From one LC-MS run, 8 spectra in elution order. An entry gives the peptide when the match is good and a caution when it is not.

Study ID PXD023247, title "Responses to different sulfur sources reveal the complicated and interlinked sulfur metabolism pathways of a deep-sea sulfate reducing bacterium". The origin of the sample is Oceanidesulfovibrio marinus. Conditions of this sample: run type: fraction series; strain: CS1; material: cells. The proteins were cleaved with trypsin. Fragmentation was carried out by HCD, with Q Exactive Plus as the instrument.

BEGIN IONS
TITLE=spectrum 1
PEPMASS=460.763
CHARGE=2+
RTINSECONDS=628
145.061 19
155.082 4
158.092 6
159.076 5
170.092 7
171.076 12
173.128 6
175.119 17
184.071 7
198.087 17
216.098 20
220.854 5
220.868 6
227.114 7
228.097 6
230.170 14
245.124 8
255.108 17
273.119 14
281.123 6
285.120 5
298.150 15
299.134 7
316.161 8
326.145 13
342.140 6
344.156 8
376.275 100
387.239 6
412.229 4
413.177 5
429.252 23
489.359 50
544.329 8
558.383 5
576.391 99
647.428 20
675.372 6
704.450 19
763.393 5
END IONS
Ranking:
1) [TMT6plex]-TAAAMAR | 0.90
Modified residues: a TMT 6/10/11-plex tag on the N-terminus
Assignments: y1 at 175.119, b4 at 544.329, b5 at 675.372, y1-NH3 at 158.092, cleaved tag at 230.170

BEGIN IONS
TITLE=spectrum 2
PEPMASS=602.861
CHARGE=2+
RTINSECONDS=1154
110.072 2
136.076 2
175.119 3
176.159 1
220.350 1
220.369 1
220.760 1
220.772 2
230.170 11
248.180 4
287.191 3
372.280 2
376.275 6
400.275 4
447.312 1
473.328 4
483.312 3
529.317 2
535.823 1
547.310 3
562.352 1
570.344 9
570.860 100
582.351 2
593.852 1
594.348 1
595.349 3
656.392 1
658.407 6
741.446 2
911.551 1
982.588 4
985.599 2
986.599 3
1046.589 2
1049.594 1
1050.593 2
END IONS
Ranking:
1) [TMT6plex]-GLM[Oxidation]PNAK[TMT6plex] | 0.90
Modified residues: a TMT 6/10/11-plex tag on the N-terminus, oxidation on M3 and a TMT 6/10/11-plex tag on K7; From protein: Large ribosomal subunit protein uL1 (rplA, A0A6P1ZIH1); Location: 134-140; Organism: Oceanidesulfovibrio marinus
Assignments: y1 at 376.275, y2 at 447.312, y4 at 658.407, b1 at 287.191, b2 at 400.275, b3 at 547.310, y5-CH4SO at 741.446, b3-CH4SO at 483.312, a2 at 372.280, precursor-CH4SO^2 at 570.860, precursor-H2O^2 at 593.852, precursor-NH3^2 at 594.348, cleaved tag at 230.170

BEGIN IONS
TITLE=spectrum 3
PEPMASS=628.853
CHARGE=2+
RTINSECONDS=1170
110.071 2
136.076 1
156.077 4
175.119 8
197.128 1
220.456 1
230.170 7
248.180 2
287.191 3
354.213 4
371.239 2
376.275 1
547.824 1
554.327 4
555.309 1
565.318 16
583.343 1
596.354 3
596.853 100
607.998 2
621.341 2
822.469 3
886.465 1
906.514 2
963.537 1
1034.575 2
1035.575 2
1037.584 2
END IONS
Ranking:
1) [TMT6plex]-GPGM[Oxidation]QGIPVR | 0.90
Modified residues: a TMT 6/10/11-plex tag on the N-terminus and oxidation on M4; From protein: Multifunctional fusion protein (nuoB, A0ABX6NNN2); Location: 180-189; Organism: Oceanidesulfovibrio marinus
Assignments: y1 at 175.119, y3 at 371.239, b1 at 287.191, b7 at 886.465, y3-NH3 at 354.213, y9-CH4SO at 906.514, b7-CH4SO at 822.469, precursor-CH4SO^2 at 596.853, cleaved tag at 230.170

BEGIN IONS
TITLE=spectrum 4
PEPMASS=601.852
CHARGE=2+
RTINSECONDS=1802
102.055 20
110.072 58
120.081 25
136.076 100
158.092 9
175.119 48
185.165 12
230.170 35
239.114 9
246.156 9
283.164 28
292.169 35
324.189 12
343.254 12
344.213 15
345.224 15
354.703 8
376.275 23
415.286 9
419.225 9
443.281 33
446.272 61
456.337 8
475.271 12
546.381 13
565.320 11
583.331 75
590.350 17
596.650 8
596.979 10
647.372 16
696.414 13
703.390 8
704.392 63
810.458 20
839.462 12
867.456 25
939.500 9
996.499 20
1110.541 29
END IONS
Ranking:
1) [TMT6plex]-LILNESER | 0.90
Modified residues: a TMT 6/10/11-plex tag on the N-terminus
Assignments: y1 at 175.119, b1 at 343.254, b2 at 456.337, y1-NH3 at 158.092, Imm-E at 102.055, cleaved tag at 230.170

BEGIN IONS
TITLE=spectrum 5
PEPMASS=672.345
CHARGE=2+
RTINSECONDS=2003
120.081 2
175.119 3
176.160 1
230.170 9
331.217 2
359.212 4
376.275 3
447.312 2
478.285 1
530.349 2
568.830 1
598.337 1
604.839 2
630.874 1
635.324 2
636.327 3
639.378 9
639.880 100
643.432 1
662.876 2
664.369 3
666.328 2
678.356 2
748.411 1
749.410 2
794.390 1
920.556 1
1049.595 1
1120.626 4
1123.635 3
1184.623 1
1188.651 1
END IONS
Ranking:
1) [TMT6plex]-SSFDQVFER | 0.90
Modified residues: a TMT 6/10/11-plex tag on the N-terminus; From protein: Helix-turn-helix transcriptional regulator (DQK91_01655, A0A6P1ZLK0); Location: 2-10; Organism: Oceanidesulfovibrio marinus
Assignments: y1 at 175.119, y5 at 678.356, b4 at 666.328, b5 at 794.390, Imm-F at 120.081, cleaved tag at 230.170

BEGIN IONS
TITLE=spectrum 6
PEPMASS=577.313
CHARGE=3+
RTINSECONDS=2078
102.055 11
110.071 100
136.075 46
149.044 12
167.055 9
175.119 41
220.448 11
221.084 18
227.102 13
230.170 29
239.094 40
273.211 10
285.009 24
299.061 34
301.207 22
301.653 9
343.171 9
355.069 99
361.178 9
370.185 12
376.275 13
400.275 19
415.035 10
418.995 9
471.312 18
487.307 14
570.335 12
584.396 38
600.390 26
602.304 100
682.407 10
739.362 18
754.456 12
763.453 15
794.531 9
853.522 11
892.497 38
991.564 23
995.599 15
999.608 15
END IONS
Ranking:
1) [TMT6plex]-AVSIYEVHPGSWR | 0.99
Modified residues: a TMT 6/10/11-plex tag on the N-terminus; From protein: 1,4-alpha-glucan branching enzyme GlgB (glgB, A0A6P1ZLC7); Location: 151-163; Organism: Oceanidesulfovibrio marinus
Assignments: y1 at 175.119, y5 at 602.304, y5^2 at 301.653, y6 at 739.362, y6^2 at 370.185, b1 at 301.207, b2 at 400.275, b3 at 487.307, b4 at 600.390, b5 at 763.453, b6 at 892.497, b7 at 991.564, y6-H2O^2 at 361.178, a1 at 273.211, Imm-E at 102.055, Imm-H at 110.071, Imm-Y at 136.075, cleaved tag at 230.170
Probably co-isolated: [TMT6plex]-AVALPLGQR (2+, m/z 577.37): b3 at 471.312, y5 at 570.335, b4 at 584.396, y7 at 754.456, b6 at 794.531, y8 at 853.522

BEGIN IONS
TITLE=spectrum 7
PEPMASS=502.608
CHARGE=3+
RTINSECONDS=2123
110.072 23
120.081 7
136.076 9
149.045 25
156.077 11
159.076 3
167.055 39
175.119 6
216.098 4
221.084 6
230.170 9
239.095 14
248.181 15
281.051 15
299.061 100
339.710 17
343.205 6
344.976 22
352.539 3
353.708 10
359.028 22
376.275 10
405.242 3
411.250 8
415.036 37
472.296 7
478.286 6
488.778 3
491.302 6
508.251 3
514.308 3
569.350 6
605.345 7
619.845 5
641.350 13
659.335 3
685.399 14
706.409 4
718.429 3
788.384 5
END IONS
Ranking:
1) [TMT6plex]-FTYM[Oxidation]LNDK[TMT6plex] | 0.90
Modified residues: a TMT 6/10/11-plex tag on the N-terminus, oxidation on M4 and a TMT 6/10/11-plex tag on K8; From protein: HD family phosphohydrolase (DQK91_03820, A0A6P1ZL16); Location: 328-335; Organism: Oceanidesulfovibrio marinus
Assignments: y1 at 376.275, y2 at 491.302, y3 at 605.345, y4 at 718.429, b2 at 478.286, b3 at 641.350, b4 at 788.384, Imm-F at 120.081, Imm-Y at 136.076, cleaved tag at 230.170

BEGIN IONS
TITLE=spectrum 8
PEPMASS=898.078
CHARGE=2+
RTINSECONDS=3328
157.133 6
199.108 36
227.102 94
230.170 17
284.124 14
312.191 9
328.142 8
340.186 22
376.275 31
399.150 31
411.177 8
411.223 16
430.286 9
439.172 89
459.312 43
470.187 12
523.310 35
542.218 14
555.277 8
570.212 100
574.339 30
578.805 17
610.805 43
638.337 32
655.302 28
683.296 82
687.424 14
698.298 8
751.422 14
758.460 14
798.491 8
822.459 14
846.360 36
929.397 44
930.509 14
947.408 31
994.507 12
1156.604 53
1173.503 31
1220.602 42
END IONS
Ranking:
1) [TMT6plex]-TVPLSPAALNILK[TMT6plex] | 0.60
Assignments: y1 at 376.275, b2 at 430.286, cleaved tag at 230.170